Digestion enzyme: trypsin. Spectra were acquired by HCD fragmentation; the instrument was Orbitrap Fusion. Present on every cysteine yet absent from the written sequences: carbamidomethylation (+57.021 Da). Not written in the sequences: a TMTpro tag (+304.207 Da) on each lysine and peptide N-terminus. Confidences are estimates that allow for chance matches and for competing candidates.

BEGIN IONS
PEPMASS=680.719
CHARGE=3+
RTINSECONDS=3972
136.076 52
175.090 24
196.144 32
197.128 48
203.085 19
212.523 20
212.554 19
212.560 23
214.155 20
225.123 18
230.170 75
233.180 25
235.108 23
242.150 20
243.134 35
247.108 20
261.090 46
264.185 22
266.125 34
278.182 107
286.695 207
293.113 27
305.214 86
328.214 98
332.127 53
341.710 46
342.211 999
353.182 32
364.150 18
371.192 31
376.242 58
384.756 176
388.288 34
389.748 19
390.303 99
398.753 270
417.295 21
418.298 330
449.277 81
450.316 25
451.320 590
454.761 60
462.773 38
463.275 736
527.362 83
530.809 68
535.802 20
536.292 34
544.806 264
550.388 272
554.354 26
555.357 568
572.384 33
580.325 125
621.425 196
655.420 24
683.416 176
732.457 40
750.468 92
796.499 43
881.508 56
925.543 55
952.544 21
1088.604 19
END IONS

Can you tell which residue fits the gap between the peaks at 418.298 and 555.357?
Gap 137.059: histidine (H), residue mass 137.059.

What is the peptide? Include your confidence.
* IHQIEYAMEAVK: 99%

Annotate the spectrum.
136.08 → imm. Y
175.09 → internal AM-CO
203.09 → internal AM
214.16 → internal QI-CO
225.12 → internal IE-H2O
235.11 → internal YA
242.15 → internal QI
243.13 → internal IE
261.09 → internal ME
266.13 → internal HQ
278.18 → b2 2+
293.11 → internal EY
305.21 → whole tag
332.13 → internal AME
342.21 → b3 2+
353.18 → internal QIE-H2O
364.15 → internal EYA
371.19 → internal QIE
389.75 → b4-H2O 2+
390.30 → a1
398.75 → b4 2+
418.30 → b1
451.32 → y1
454.76 → b5-NH3 2+
463.28 → b5 2+
527.36 → a2
535.80 → b6-H2O 2+
536.29 → b6-NH3 2+
544.81 → b6 2+
550.39 → y2
555.36 → b2
580.33 → b7 2+
621.43 → y3
655.42 → a3
683.42 → b3
732.46 → y4-H2O
750.47 → y4
796.50 → b4
881.51 → y5
925.54 → b5
952.54 → y6
1088.60 → b6